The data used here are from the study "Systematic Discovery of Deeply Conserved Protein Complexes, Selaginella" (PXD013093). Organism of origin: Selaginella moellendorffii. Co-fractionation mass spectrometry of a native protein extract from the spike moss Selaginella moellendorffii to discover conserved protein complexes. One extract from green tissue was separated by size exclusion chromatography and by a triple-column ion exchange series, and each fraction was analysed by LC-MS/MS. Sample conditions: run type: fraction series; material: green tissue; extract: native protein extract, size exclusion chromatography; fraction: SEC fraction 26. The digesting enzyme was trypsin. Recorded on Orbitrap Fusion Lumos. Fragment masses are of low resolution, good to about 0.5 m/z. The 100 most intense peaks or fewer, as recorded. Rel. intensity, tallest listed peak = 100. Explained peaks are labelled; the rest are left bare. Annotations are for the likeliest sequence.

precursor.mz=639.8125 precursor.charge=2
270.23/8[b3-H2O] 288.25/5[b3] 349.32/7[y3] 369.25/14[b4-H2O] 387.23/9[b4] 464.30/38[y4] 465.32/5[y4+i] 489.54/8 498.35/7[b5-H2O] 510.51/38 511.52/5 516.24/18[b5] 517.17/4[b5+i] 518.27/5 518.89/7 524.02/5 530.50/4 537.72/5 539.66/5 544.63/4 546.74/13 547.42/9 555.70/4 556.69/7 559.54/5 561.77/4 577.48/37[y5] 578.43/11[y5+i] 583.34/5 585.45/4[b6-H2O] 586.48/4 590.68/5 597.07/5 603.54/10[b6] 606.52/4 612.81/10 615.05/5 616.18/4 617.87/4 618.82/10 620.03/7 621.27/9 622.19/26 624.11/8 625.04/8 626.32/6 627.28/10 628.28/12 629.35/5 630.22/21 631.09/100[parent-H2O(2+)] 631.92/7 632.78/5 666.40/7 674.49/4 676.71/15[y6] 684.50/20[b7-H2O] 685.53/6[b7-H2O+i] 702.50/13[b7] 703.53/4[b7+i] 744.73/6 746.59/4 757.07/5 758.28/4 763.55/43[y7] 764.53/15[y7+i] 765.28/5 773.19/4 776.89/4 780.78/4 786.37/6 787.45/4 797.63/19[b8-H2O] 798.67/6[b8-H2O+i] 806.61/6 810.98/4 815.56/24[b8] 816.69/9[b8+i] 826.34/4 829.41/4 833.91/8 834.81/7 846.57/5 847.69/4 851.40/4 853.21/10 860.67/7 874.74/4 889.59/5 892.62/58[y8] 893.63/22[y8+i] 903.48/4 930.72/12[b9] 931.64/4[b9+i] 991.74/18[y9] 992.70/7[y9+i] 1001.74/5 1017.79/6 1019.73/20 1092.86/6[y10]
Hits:
#1 DATVESVLDSSR | 0.99
Modified residues: none
Chemical formula: C51H87N15O23
Precursor error: +0.4 ppm
Share of listed intensity explained: 55%
Source protein: NECAP PHear domain-containing protein (SELMODRAFT_124794, D8RE88)
Order not fixed by the main ion series: D1-A2, S10-R12